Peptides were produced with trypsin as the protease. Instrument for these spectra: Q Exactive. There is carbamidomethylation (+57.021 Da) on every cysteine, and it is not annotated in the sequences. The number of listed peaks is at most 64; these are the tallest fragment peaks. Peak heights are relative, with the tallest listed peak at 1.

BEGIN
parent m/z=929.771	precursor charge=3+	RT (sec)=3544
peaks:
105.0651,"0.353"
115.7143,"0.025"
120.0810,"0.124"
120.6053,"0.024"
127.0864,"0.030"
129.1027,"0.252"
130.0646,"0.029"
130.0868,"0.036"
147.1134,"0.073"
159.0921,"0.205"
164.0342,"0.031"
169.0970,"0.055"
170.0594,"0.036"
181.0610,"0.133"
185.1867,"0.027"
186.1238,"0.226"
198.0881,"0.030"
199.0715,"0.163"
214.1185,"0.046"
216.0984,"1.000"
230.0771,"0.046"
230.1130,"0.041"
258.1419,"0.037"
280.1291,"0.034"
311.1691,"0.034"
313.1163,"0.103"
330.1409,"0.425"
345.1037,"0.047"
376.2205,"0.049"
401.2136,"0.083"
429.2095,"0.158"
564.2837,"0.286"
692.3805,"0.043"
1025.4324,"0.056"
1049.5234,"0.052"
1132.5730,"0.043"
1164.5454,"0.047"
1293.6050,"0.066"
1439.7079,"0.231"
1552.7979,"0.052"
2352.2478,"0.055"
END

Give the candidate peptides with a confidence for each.
SQNVWENDDFIFKDDEIKGMTQK
Conf.: 99%
Other possibilities: none

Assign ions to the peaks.
147.11 -> y1 +K, 376.22 -> y3 +TQ, 564.28 -> y5 +GM, 692.38 -> y6 +K, 1049.52 -> y9 +DEI, 1164.55 -> y10 +D, 1439.71 -> y12 +FK, 1552.80 -> y13 +I, 216.10 -> b2 +SQ, 330.14 -> b3 +N, 429.21 -> b4 +V, 129.10 -> y1-18, 130.09 -> y1-17, 258.14 -> y2-17, 198.09 -> b2-18, 199.07 -> b2-17, 313.12 -> b3-17, 401.21 -> a4, 186.12 -> internal KG, 214.12 -> internal NV, 230.08 -> internal ND, 230.11 -> internal TQ, 345.10 -> internal NDD, 120.08 -> Imm-F, 159.09 -> Imm-W

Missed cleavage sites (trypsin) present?
The count is 2, after K13 and K18.

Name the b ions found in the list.
b2, b3 and b4.